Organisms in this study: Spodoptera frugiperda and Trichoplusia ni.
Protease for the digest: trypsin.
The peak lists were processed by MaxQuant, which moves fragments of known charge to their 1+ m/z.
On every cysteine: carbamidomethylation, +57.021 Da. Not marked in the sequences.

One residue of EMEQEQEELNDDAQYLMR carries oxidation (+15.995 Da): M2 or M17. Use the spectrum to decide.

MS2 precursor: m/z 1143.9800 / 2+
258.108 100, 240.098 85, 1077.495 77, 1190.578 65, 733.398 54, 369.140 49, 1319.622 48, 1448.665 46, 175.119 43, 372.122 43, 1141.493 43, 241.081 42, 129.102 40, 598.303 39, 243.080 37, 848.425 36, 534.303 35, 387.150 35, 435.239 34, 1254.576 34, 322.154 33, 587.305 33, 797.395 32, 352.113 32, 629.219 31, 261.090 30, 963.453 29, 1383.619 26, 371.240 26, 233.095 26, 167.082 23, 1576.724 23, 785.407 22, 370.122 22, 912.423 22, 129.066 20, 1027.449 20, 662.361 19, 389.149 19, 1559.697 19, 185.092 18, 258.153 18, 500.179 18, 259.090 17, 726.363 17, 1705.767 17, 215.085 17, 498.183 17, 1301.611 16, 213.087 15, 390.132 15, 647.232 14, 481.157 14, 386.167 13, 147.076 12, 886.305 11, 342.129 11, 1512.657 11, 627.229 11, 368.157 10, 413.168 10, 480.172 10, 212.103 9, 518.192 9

It is M17, and not M2, that fits y3 at 435.239, y4 at 598.303 and y9 at 1141.493. EMEQEQEELNDDAQYLM(+15.99)R, with M17 as the site.

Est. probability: 99%
Matched peaks: y1 +R = 175.119; y2 +M(+15.99) = 322.154; y3 +L = 435.239; y4 +Y = 598.303; y5 +Q = 726.363; y6 +A = 797.395; y7 +D = 912.423; y8 +D = 1027.449; y9 +N = 1141.493; y10 +L = 1254.576; y11 +E = 1383.619; y12 +E = 1512.657; b2 +EM = 261.090; b3 +E = 390.132; b4 +Q = 518.192; b5 +E = 647.232; y3-CH4SO = 371.240; y4-CH4SO = 534.303; y5-CH4SO = 662.361; y6-CH4SO = 733.398; y7-CH4SO = 848.425; y8-CH4SO = 963.453; y9-CH4SO = 1077.495; y10-CH4SO = 1190.578; y11-CH4SO = 1319.622; y12-CH4SO = 1448.665; y13-CH4SO = 1576.724; y14-CH4SO = 1705.767; b2-H2O = 243.080; b3-H2O = 372.122; b4-H2O = 500.179; b5-H2O = 629.219; a2 = 233.095; int. QEQ-H2O = 368.157; int. EQE-H2O = 369.140; int. QEQ = 386.167; int. EQE = 387.150; int. MEQ = 389.149